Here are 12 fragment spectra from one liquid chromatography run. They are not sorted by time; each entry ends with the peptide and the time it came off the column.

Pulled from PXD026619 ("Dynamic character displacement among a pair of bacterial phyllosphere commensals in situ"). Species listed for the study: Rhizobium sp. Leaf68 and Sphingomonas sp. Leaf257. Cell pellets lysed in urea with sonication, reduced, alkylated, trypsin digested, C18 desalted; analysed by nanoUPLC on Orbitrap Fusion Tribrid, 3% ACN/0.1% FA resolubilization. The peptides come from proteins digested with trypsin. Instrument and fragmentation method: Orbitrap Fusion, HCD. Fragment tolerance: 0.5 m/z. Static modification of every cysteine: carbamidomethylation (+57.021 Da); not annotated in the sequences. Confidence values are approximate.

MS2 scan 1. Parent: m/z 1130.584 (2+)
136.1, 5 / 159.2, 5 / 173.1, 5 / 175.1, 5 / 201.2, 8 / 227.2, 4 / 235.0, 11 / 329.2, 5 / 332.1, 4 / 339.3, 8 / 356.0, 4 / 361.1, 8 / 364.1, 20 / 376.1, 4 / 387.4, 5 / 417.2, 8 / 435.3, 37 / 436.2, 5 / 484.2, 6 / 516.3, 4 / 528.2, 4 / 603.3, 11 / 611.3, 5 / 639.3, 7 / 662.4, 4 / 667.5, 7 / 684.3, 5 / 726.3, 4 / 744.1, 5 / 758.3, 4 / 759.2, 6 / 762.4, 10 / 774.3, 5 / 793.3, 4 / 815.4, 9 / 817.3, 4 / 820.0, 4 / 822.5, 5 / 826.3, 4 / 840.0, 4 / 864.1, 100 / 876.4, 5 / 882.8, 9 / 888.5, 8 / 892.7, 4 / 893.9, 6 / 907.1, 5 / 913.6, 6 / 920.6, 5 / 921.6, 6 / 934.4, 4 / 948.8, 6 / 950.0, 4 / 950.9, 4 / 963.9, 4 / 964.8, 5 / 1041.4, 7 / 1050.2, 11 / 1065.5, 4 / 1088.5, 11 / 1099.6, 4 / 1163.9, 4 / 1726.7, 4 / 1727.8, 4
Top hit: SIYAVPLQYHAEGLDSEVLR (near certain, 99%)
Identified fragments:
136.1	immonium Y
173.1	a2
175.1	y1
201.2	b2
364.1	b3
387.4	y3
417.2	b4-18
435.3	b4
436.2	b4 iso1
603.3	y5
726.3	b7-18
815.4	y14^2+
864.1	y15^2+
888.5	y8
913.6	y16^2+
1088.5	y10
RT: 82.5 min

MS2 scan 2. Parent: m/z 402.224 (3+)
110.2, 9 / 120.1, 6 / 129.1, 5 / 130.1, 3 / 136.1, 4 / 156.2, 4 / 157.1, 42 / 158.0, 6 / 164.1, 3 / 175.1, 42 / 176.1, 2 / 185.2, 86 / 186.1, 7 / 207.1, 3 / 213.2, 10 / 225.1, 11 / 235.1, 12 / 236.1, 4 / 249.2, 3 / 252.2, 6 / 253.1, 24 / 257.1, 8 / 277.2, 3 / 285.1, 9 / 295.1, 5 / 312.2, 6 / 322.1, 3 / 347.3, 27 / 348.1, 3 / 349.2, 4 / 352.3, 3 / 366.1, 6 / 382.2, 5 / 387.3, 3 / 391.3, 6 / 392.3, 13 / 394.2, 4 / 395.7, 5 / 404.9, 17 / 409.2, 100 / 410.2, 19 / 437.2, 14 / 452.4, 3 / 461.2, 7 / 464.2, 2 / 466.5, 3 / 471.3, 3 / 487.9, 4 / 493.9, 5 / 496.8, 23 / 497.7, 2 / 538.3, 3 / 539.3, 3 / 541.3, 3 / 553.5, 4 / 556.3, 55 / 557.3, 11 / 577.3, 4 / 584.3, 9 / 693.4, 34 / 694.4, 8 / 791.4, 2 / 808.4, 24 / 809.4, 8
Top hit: VIAIDHFPHR (near certain, 99%)
Identified fragments:
110.2	immonium H
120.1	immonium F
157.1	y1-18
175.1	y1
185.2	a2
213.2	b2
257.1	b5^2+
295.1	y2-17
312.2	y2
347.3	y5^2+
391.3	y3-18
392.3	y3-17
404.9	y6^2+
409.2	y3
410.2	y3 iso1
461.2	y7^2+
496.8	y8^2+
538.3	y4-18
539.3	y4-17
556.3	y4
557.3	y4 iso1
693.4	y5
694.4	y5 iso1
808.4	y6
809.4	y6 iso1
RT: 41.4 min

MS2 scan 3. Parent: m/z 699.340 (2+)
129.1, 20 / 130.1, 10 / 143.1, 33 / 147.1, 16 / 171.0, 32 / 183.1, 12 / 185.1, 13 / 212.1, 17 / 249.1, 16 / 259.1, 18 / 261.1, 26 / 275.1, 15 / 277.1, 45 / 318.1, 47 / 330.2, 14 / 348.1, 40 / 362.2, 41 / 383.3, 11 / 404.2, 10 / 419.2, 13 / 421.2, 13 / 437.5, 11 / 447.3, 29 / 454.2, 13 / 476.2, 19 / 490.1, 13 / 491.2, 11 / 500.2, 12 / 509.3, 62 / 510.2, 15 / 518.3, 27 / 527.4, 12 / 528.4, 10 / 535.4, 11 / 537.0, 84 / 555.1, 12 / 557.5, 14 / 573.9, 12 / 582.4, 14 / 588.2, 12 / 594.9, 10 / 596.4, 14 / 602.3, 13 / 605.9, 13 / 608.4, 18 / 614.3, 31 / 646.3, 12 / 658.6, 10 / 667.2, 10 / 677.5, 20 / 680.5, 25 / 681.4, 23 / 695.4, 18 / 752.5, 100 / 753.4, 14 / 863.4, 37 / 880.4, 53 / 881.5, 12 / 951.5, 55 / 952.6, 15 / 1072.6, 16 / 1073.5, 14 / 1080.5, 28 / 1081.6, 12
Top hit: AVM(+15.99)EAQGSVFTNK (near certain, 99%)
Identified fragments:
129.1	y1-18
143.1	a2
147.1	y1
171.0	b2
261.1	y2
318.1	b3
348.1	y6^2+
362.2	y3
419.2	a4
447.3	b4
500.2	b5-18
509.3	y4
510.2	y4 iso1
518.3	b5
608.4	y5
614.3	y11^2+
646.3	b6
695.4	y6
752.5	y7
753.4	y7 iso1
863.4	y8-17
880.4	y8
881.5	y8 iso1
951.5	y9
952.6	y9 iso1
1080.5	y10
1081.6	y10 iso1
RT: 32.0 min

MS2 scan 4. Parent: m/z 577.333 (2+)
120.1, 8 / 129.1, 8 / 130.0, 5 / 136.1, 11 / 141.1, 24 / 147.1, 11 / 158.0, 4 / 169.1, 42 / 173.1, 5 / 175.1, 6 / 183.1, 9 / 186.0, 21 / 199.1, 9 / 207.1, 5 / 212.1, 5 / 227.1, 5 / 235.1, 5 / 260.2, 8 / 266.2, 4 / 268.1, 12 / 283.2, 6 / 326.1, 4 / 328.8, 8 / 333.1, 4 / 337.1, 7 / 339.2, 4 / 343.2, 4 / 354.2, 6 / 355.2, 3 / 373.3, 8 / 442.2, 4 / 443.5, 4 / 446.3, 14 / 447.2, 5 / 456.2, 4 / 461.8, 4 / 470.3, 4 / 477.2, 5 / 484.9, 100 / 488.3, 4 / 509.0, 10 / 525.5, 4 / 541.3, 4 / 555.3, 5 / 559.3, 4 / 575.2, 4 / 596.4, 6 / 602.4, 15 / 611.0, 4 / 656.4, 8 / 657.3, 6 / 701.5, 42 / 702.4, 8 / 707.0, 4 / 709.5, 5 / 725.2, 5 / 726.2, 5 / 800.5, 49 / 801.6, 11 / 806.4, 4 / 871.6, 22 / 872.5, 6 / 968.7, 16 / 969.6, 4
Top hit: ANPAVVNDLLK (near certain, 99%)
Identified fragments:
129.1	y1-18
147.1	y1
169.1	b2-17
186.0	b2
260.2	y2
266.2	b3-17
283.2	b3
354.2	b4
373.3	y3
470.3	y4-18
484.9	y9^2+
488.3	y4
602.4	y5
701.5	y6
702.4	y6 iso1
800.5	y7
801.6	y7 iso1
871.6	y8
872.5	y8 iso1
968.7	y9
969.6	y9 iso1
RT: 63.4 min

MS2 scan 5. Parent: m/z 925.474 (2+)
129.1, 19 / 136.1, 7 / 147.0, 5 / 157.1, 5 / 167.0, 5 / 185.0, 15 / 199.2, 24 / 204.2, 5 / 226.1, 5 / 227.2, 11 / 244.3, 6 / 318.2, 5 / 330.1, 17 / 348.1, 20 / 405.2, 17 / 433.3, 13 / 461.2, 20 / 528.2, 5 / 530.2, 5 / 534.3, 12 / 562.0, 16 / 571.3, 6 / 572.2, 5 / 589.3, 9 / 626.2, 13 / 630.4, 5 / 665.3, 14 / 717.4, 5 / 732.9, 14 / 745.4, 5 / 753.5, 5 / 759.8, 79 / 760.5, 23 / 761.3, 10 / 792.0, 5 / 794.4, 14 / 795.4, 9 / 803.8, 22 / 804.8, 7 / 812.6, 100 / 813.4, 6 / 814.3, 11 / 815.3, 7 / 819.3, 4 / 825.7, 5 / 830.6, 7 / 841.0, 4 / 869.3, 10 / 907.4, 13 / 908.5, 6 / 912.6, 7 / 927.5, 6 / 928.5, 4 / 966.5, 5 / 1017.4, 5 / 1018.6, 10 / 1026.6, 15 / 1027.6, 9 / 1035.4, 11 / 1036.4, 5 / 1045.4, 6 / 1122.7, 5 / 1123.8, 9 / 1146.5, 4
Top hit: LLPSYLQQLEMESNGK (near certain, 99%)
Identified fragments:
129.1	y1-18
136.1	immonium Y
147.0	y1
199.2	a2
204.2	y2
227.2	b2
318.2	y3
405.2	y4
534.3	y5
665.3	y6
794.4	y7
795.4	y7 iso1
812.6	y14^2+
869.3	y15^2+
907.4	y8
908.5	y8 iso1
1018.6	y9-17
1035.4	y9
1036.4	y9 iso1
1146.5	y10-17
RT: 85.4 min

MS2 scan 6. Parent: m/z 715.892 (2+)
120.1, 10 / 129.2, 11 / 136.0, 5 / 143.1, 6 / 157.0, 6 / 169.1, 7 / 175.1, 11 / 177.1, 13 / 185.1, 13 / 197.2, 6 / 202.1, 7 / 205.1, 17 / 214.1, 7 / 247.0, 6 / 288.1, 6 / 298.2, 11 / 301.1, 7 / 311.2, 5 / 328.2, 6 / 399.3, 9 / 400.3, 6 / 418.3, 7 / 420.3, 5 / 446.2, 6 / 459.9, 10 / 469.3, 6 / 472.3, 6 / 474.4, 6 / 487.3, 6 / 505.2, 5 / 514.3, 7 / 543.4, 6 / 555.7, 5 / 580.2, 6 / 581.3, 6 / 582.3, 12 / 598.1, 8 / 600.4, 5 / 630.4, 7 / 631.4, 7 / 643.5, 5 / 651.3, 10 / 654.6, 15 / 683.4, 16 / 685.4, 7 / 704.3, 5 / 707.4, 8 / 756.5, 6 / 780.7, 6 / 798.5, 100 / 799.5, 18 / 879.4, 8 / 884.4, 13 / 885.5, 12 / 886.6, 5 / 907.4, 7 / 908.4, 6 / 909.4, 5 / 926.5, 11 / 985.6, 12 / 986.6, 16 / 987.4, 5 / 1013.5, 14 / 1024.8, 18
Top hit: GFVNSQPASAALLR (near certain, 99%)
Identified fragments:
120.1	immonium F
157.0	y1-18
175.1	y1
177.1	a2
205.1	b2
288.1	y2
418.3	b4
472.3	y4
487.3	b5-18
505.2	b5
543.4	y5
630.4	y6
683.4	y7-18
798.5	y8
799.5	y8 iso1
926.5	y9
1013.5	y10
RT: 62.7 min

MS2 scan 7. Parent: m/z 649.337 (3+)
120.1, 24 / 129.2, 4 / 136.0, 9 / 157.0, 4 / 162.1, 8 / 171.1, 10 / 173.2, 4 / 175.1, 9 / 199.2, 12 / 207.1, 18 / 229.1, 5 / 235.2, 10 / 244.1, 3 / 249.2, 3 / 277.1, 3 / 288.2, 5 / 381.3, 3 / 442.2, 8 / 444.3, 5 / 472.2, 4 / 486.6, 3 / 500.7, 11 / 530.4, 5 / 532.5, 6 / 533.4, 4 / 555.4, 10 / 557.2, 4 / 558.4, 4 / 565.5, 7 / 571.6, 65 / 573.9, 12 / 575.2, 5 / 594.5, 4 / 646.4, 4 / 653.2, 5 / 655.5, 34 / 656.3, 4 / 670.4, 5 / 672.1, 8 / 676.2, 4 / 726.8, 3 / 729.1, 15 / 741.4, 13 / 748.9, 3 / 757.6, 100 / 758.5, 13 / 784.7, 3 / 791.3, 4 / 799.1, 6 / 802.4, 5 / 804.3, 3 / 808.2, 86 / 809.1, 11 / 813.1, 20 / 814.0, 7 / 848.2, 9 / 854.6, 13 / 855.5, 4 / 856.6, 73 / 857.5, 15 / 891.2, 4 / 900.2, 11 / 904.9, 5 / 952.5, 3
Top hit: FSPTGFYSSAVRNPFLR (near certain, 99%)
Identified fragments:
120.1	immonium F
136.0	immonium Y
175.1	y1
207.1	a2
235.2	b2
288.2	y2
444.3	b8^2+
472.2	b5-18
530.4	y9^2+
571.6	y15^3+
573.9	y10^2+
646.4	y5
655.5	y11^2+
729.1	y12^2+
757.6	y13^2+
802.4	y6
808.2	y14^2+
856.6	y15^2+
900.2	y16^2+
RT: 88.1 min

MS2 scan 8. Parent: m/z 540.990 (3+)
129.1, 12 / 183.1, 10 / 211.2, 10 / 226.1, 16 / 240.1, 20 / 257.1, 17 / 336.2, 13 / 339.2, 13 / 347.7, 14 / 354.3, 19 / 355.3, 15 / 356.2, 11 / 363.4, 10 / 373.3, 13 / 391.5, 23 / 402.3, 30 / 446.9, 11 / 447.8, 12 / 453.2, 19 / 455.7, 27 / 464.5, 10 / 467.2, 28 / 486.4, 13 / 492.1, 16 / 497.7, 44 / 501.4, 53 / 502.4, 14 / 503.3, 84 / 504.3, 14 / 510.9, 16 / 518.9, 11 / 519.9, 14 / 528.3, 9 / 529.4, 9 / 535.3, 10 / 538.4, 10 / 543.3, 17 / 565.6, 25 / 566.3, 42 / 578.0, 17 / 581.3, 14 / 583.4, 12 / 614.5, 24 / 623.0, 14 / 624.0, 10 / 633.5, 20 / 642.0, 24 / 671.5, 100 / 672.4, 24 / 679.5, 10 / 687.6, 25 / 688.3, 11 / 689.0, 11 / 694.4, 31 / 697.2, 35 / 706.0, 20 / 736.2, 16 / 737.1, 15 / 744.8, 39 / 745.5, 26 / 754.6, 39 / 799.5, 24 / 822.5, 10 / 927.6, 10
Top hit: LPQQVQQQGLVVRK (near certain, 99%)
Identified fragments:
129.1	y1-18
211.2	b2
336.2	y6^2+
339.2	b3
402.3	y3
464.5	y8^2+
467.2	b4
501.4	y4
502.4	y4 iso1
503.3	y13^3+
528.3	y9^2+
535.3	p-18^3+
566.3	b5
578.0	y10^2+
614.5	y5
642.0	y11^2+
671.5	y6
672.4	y6 iso1
694.4	b6
706.0	y12^2+
754.6	y13^2+
799.5	y7
822.5	b7
927.6	y8
RT: 36.7 min

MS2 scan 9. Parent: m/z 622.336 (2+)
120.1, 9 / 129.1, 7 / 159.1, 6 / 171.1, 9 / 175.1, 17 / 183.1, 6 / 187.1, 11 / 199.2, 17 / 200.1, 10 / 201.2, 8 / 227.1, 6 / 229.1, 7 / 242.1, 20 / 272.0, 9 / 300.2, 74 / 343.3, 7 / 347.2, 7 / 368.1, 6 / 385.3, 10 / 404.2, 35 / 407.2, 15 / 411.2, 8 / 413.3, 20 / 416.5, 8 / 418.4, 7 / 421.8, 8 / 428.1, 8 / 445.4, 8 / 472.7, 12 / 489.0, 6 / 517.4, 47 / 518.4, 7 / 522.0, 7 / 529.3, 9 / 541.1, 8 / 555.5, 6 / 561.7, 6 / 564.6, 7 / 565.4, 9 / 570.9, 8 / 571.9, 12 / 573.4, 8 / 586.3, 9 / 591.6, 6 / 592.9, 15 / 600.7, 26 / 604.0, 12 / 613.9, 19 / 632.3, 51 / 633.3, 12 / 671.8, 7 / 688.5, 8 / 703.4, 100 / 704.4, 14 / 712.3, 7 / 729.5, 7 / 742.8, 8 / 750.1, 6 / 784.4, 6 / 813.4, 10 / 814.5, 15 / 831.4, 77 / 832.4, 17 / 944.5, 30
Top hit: ADILQADIGTAR (near certain, 99%)
Identified fragments:
159.1	a2
175.1	y1
187.1	b2
229.1	y2-17
300.2	b3
347.2	y3
385.3	a4
404.2	y4
413.3	b4
472.7	y9^2+
517.4	y5
518.4	y5 iso1
529.3	y10^2+
632.3	y6
633.3	y6 iso1
703.4	y7
704.4	y7 iso1
814.5	y8-17
831.4	y8
832.4	y8 iso1
944.5	y9
RT: 55.3 min

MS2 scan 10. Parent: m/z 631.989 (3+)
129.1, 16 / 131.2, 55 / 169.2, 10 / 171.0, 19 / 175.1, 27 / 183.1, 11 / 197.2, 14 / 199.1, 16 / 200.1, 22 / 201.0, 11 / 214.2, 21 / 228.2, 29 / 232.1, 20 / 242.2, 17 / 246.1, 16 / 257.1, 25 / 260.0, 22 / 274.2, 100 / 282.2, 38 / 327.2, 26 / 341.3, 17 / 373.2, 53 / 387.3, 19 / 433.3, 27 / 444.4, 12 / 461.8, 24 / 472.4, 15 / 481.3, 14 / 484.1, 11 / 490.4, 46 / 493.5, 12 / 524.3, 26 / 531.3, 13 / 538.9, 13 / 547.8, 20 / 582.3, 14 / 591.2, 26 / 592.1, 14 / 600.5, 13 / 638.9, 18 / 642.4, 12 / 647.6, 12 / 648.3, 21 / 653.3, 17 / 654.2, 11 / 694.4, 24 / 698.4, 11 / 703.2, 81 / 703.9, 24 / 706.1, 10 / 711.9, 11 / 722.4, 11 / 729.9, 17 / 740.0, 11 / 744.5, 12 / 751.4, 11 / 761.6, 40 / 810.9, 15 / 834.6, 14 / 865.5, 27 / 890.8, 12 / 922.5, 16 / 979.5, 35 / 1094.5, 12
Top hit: LCVVQLSDGGPDEHLVR (near certain, 99%)
Identified fragments:
175.1	y1
246.1	a2
274.2	y2 or b2
327.2	y5^2+ or y9^3+
373.2	b3
387.3	y3
433.3	y7^2+
461.8	y8^2+
472.4	b4
490.4	y9^2+
524.3	y4
547.8	y10^2+
582.3	b5-18 or y11-18^2+
591.2	y11^2+
653.3	y5
711.9	y13^2+
751.4	y6-17
761.6	y14^2+
810.9	y15^2+ or b15^2+
865.5	y7
922.5	y8
979.5	y9
1094.5	y10
RT: 63.1 min

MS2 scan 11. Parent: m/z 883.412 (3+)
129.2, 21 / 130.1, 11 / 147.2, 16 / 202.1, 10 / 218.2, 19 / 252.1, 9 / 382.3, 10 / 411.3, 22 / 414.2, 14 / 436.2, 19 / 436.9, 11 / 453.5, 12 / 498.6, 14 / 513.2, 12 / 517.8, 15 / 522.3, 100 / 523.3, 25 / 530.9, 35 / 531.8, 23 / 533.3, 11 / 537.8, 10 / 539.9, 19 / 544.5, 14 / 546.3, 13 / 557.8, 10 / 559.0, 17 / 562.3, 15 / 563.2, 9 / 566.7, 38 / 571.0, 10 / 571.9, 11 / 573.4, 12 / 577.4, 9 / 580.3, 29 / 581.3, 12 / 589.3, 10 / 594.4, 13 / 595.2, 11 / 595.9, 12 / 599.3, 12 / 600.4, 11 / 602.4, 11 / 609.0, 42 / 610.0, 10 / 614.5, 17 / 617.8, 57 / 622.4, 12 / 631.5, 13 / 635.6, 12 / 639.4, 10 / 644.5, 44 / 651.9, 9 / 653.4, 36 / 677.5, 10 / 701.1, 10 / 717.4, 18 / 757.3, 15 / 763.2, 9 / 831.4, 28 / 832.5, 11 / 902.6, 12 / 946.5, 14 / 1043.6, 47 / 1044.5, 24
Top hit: YIHANCM(+15.99)ATVGAVSNPDNGNTNLAK (near certain, 99%)
Identified fragments:
129.2	y1-18
147.2	y1
218.2	y2
414.2	b3
522.3	y10^2+
539.9	b9^2+
546.3	y5
589.3	b10^2+
599.3	b5
617.8	b11^2+
644.5	b12-18^2+
653.4	b12^2+
717.4	y7
831.4	y8
832.5	y8 iso1
946.5	y9
1043.6	y10
1044.5	y10 iso1
RT: 39.8 min

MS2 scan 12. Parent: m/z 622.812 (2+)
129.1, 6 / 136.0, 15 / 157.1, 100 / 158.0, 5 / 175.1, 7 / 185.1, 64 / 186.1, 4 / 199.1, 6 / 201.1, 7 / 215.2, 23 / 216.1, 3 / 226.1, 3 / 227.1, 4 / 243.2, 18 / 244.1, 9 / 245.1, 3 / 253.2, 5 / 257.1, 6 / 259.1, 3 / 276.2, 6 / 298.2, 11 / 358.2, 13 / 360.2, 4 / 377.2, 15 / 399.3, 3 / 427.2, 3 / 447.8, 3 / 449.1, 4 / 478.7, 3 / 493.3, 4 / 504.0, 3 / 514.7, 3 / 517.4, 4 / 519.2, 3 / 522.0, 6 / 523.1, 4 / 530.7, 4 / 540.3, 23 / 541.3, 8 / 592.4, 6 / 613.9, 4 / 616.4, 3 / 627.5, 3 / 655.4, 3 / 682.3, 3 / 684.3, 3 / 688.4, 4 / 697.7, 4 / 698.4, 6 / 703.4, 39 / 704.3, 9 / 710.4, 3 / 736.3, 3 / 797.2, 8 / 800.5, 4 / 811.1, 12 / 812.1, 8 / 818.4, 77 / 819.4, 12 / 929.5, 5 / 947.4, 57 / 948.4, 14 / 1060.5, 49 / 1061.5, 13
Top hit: AILEDYYTTR (near certain, 99%)
Identified fragments:
136.0	immonium Y
157.1	a2 or y1-18
175.1	y1
185.1	b2
259.1	y2-17
276.2	y2
298.2	b3
360.2	y3-17
377.2	y3
399.3	a4
427.2	b4
530.7	y8^2+
540.3	y4
541.3	y4 iso1
613.9	p-18^2+
703.4	y5
704.3	y5 iso1
800.5	y6-18
818.4	y6
819.4	y6 iso1
929.5	y7-18
947.4	y7
948.4	y7 iso1
1060.5	y8
1061.5	y8 iso1
RT: 53.5 min